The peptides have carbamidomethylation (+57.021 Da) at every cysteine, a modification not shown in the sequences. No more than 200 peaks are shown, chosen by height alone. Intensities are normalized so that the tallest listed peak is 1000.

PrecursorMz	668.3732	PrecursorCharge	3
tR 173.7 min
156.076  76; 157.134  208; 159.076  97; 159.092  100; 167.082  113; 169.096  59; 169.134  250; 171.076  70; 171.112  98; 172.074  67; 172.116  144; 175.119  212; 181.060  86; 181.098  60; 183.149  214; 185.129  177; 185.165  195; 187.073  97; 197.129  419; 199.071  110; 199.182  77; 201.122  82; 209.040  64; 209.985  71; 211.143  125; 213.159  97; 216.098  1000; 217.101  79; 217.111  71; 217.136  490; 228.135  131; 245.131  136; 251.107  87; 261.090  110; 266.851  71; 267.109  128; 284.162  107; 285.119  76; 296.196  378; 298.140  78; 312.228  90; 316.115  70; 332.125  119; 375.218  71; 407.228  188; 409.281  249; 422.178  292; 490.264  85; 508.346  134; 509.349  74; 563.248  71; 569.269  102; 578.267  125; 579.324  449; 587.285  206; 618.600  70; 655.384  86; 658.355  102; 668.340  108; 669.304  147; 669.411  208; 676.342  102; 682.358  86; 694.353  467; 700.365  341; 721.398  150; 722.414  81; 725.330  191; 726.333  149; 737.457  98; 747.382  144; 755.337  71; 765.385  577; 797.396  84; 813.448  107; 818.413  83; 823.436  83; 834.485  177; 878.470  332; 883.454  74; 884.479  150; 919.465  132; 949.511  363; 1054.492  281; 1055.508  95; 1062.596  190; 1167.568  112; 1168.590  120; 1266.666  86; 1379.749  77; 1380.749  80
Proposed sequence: TNLPVVLVISEIFGVHEH (secure, 99%)
Formula: C93H147N23O26; Calculated mass: 2002.0888 Da; Intensity explained: 20%; Bonds covered: 10 of 17; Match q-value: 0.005; From protein: Carboxymethylenebutenolidase (Dienelactone hydrolase) (Rmet_2622, Q1LK27); Residues: 73-90; Order taken from the database: T1-N2, L3-V6, S10-I12, G14-V15
Identified fragments: y1 +H (156.076); y2 +E (285.119); y3 +H (422.178); y5 +GV (578.267); y6 +F (725.330); y9 +SEI (1054.492); y10 +I (1167.568); y11 +V (1266.666); y12 +L (1379.749); b2 +TN (216.098); b7 (737.457); y2-H2O (267.109); b2-NH3 (199.071); b2 M+1 (217.101); y6 M+1 (726.333); y12 M+1 (1380.749)

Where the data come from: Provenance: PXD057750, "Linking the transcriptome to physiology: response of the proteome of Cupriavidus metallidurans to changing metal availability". This one is from Cupriavidus metallidurans CH34. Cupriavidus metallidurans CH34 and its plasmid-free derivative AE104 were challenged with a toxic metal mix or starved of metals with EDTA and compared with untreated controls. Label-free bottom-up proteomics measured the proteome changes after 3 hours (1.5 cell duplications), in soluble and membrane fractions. Recorded for this sample: medium: Tris-buffered mineral salt medium with sodium gluconate. The proteins had been digested by trypsin. How were the spectra acquired? On Orbitrap Exploris 480, using HCD.